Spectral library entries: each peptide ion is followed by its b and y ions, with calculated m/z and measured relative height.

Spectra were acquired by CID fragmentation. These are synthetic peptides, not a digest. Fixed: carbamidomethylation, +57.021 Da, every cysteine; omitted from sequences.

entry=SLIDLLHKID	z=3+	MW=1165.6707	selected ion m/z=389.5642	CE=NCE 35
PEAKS
483.785 [100%] = y8(2+)
201.123 [12%] = b2
427.243 [6%] = y7(2+)
369.729 [4%] = y6(2+)
540.327 [4%] = y9(2+)
512.283 [1%] = y4
END

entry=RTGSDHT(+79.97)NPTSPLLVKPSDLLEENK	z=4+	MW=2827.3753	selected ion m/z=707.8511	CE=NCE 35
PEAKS
1044.521 [100%] = y9
941.465 [98%] = b17(2+)
779.357 [72%] = b14(2+)
828.891 [52%] = b15(2+)
940.522 [49%] = y17(2+)
654.295 [42%] = b6
771.389 [36%] = y20(3+)
722.814 [34%] = b13(2+)
522.764 [33%] = y9(2+)
997.544 [32%] = y18(2+)
841.472 [31%] = y15(2+)
517.237 [28%] = b5
770.721 [25%] = b21(3+)
891.996 [24%] = y16(2+)
627.351 [21%] = y17(3+)
656.990 [20%] = b18(3+)
695.332 [20%] = b19(3+)
797.956 [18%] = y14(2+)
475.180 [17%] = b8(2+)
692.888 [17%] = y12(2+)
1046.405 [17%] = b9
519.241 [15%] = y4
617.746 [15%] = b11(2+)
627.979 [15%] = b17(3+)
523.706 [14%] = b9(2+)
632.325 [14%] = y5
418.158 [13%] = b7(2+)
636.346 [13%] = y11(2+)
665.365 [13%] = y18(3+)
745.409 [13%] = y6
856.750 [13%] = b23(3+)
261.156 [12%] = y2
586.812 [12%] = y10(2+)
574.230 [11%] = b10(2+)
327.651 [10%] = b6(2+)
412.166 [10%] = b11(3+)
892.938 [10%] = b16(2+)
1042.494 [10%] = b19(2+)
947.468 [9%] = y8
949.352 [9%] = b8
813.735 [8%] = b22(3+)
860.436 [8%] = y7
1172.616 [8%] = y10
532.307 [7%] = y14(3+)
595.628 [7%] = b16(3+)
725.703 [7%] = y19(3+)
857.749 [6%] = y23(3+)
402.210 [5%] = b4
733.026 [5%] = b20(3+)
390.198 [4%] = y3
391.543 [4%] = y10(3+)
482.212 [4%] = b13(3+)
552.930 [4%] = b15(3+)
561.317 [4%] = y15(3+)
838.742 [4%] = y22(3+)
258.156 [3%] = b2
373.208 [3%] = y6(2+)
383.156 [3%] = b10(3+)
474.238 [3%] = y8(2+)
499.956 [3%] = y13(3+)
749.430 [3%] = y13(2+)
809.732 [3%] = y21(3+)
835.309 [3%] = b7
984.981 [3%] = b18(2+)
1155.578 [3%] = b21(2+)
1271.684 [3%] = y11
260.124 [2%] = y4(2+)
315.178 [2%] = b3
316.666 [2%] = y5(2+)
430.722 [2%] = y7(2+)
444.517 [2%] = b12(3+)
666.272 [2%] = b12(2+)
894.764 [2%] = b24(3+)
1156.580 [2%] = y20(2+)
1234.485 [2%] = b11
424.566 [1%] = y11(3+)
462.261 [1%] = y12(3+)
END

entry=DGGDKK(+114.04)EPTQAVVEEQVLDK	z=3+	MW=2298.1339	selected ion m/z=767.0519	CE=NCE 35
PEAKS
959.504 [100%] = y8
670.826 [94%] = b12(2+)
860.436 [55%] = y7
621.291 [50%] = b11(2+)
1058.573 [41%] = y9
728.388 [38%] = y13(2+)
1019.508 [30%] = b18(2+)
1129.610 [30%] = y10
844.380 [28%] = b7
720.360 [27%] = b13(2+)
731.393 [23%] = y6
585.773 [20%] = b10(2+)
962.966 [16%] = b17(2+)
913.432 [14%] = b16(2+)
1077.021 [14%] = b19(2+)
602.351 [10%] = y5
784.881 [9%] = b14(2+)
262.140 [8%] = y2
474.292 [8%] = y4
1042.480 [8%] = b9
375.224 [7%] = y3
521.744 [7%] = b9(2+)
715.337 [6%] = b6
978.026 [6%] = y16(2+)
345.104 [5%] = b4
849.402 [5%] = b15(2+)
1257.668 [5%] = y11
941.432 [4%] = b8
473.199 [3%] = b5
629.338 [3%] = y11(2+)
1241.576 [3%] = b11
471.220 [2%] = b8(2+)
480.256 [2%] = y8(2+)
679.862 [2%] = y12(2+)
792.909 [2%] = y14(2+)
1170.539 [2%] = b10
1340.644 [2%] = b12
230.077 [1%] = b3
529.790 [1%] = y9(2+)
565.309 [1%] = y10(2+)
1035.539 [1%] = y17(2+)
1358.716 [1%] = y12
END

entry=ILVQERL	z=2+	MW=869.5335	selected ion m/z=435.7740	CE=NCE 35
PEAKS
644.373 [100%] = y5
227.175 [46%] = b2
545.304 [34%] = y4
370.227 [21%] = b6(2+)
322.690 [16%] = y5(2+)
417.246 [13%] = y3
326.244 [11%] = b3
379.232 [9%] = y6(2+)
757.457 [8%] = y6
739.446 [4%] = b6
454.302 [3%] = b4
132.102 [2%] = y1
288.203 [2%] = y2
583.345 [1%] = b5
END

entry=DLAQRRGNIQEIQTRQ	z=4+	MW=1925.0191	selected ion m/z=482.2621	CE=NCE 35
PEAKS
641.337 [100%] = b11(2+)
532.284 [78%] = y4
465.588 [77%] = b12(3+)
428.214 [49%] = b4
456.244 [47%] = b8(2+)
697.879 [25%] = b12(2+)
593.812 [20%] = y10(2+)
404.225 [18%] = y3
508.280 [18%] = y8(2+)
384.879 [13%] = b10(3+)
576.815 [10%] = b10(2+)
266.646 [6%] = y4(2+)
323.188 [6%] = y5(2+)
566.643 [6%] = y14(3+)
541.957 [5%] = b14(3+)
512.786 [3%] = b9(2+)
565.302 [3%] = y9(2+)
645.368 [3%] = y5
761.908 [3%] = b13(2+)
303.178 [2%] = y2
387.709 [2%] = y6(2+)
451.738 [2%] = y7(2+)
584.315 [2%] = b5
774.410 [2%] = y6
147.076 [1%] = y1
229.118 [1%] = b2
370.712 [1%] = b6(2+)
448.244 [1%] = y11(3+)
500.278 [1%] = y12(3+)
END

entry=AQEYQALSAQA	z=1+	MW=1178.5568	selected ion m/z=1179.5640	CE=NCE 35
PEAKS
1090.516 [100%] = b10
962.458 [81%] = b9
804.389 [50%] = b7
891.421 [34%] = b8
691.305 [13%] = b6
851.426 [7%] = y8
560.304 [5%] = y6
620.267 [4%] = b5
688.362 [4%] = y7
492.209 [3%] = b4
980.468 [3%] = y9
END

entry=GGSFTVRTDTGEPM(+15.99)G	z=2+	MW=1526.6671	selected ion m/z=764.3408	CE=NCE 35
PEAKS
1208.554 [100%] = b12
320.127 [54%] = y3
726.825 [23%] = b14(2+)
1022.490 [14%] = b10
979.415 [10%] = y9
705.368 [9%] = b7
921.442 [8%] = b9
1079.512 [7%] = b11
607.239 [5%] = y6
823.314 [5%] = y8
806.416 [4%] = b8
506.192 [3%] = y5
653.307 [3%] = b13(2+)
1078.483 [3%] = y10
1179.531 [3%] = y11
722.266 [2%] = y7
449.170 [1%] = y4
549.267 [1%] = b6
END

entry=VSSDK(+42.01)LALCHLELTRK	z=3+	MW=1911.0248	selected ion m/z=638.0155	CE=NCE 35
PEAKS
863.469 [100%] = y14(2+)
906.985 [49%] = y15(2+)
620.845 [33%] = y10(2+)
677.387 [23%] = y11(2+)
762.440 [20%] = y12(2+)
819.953 [18%] = y13(2+)
585.327 [17%] = y9(2+)
528.785 [8%] = y8(2+)
508.758 [3%] = b9(2+)
517.346 [3%] = y4
577.287 [3%] = b10(2+)
672.356 [3%] = b6
883.467 [3%] = b15(2+)
187.108 [2%] = b2
389.167 [2%] = b4
448.769 [2%] = y7(2+)
559.272 [2%] = b5
646.388 [2%] = y5
698.350 [2%] = b12(2+)
743.393 [2%] = b7
759.472 [2%] = y6
856.477 [2%] = b8
END